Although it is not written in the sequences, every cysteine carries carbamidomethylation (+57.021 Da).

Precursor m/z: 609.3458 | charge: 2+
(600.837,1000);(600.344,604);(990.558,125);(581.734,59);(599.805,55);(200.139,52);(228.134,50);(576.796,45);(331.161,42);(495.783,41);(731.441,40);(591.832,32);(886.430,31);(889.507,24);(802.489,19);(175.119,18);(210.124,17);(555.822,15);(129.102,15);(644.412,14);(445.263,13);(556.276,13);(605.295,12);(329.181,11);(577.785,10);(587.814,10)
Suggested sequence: QVTSASLEKVR (almost certain)
Chemical formula: C51H92N16O18
Explained intensity: 86%
Bonds covered: 6 of 10
Measured neutral mass: 1216.677 Da
Residues the ladder does not order: Q1-V2, L7-V10
Labelled peaks: 175.119: y1; 644.412: y5; 731.441: y6; 802.489: y7; 889.507: y8; 445.263: y8^2; 990.558: y9; 495.783: y9^2; 228.134: b2; 329.181: b3; 210.124: b2-H2O; 556.276: b6-H2O; 200.139: a2; 600.344: parent-H2O^2; 600.837: parent-NH3^2

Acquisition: The sample: run type: standard. Dissociation method: HCD. Origin: chemical peptide synthesis.